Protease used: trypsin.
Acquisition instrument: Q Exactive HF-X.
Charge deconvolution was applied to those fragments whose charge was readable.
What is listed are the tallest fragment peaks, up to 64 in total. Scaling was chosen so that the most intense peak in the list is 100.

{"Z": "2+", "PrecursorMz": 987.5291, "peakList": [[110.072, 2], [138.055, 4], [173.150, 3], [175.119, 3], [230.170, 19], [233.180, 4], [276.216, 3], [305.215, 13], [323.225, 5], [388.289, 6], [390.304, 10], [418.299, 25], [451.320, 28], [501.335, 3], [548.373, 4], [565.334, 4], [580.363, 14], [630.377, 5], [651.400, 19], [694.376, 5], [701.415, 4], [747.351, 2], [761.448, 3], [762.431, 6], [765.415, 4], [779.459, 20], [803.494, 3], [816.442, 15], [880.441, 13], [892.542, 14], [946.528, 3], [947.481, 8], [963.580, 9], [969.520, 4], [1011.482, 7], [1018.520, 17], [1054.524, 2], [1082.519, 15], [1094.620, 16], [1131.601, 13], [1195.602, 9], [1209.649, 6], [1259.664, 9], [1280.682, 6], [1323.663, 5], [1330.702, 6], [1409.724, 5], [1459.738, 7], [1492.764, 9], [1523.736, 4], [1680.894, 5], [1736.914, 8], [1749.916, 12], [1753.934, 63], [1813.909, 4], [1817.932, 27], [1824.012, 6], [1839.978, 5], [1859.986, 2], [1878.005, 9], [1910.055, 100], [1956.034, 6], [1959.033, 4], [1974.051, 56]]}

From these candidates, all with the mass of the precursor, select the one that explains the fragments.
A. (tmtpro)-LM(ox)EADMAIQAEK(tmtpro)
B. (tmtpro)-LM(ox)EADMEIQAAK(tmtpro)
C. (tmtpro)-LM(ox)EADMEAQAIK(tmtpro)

A, i.e. (tmtpro)-LM(ox)EADMAIQAEK(tmtpro).

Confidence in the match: 0.99
Fragment annotation:
mz,ion
305.215,tag ion
390.304,a1
418.299,b1
451.320,y1
501.335,b2-CH4SO
565.334,b2
580.363,y2
630.377,b3-CH4SO
651.400,y3
694.376,b3
701.415,b4-CH4SO
761.448,y4-H2O
762.431,y4-NH3
765.415,b4
779.459,y4
816.442,b5-CH4SO
880.441,b5
892.542,y5
947.481,b6-CH4SO
963.580,y6
1011.482,b6
1018.520,b7-CH4SO
1054.524,a7
1082.519,b7
1094.620,y7
1131.601,b8-CH4SO
1195.602,b8
1209.649,y8
1259.664,b9-CH4SO
1280.682,y9
1323.663,b9
1330.702,b10-CH4SO
1409.724,y10
1459.738,b11-CH4SO
1492.764,y11-CH4SO
1523.736,b11
1974.051,precursor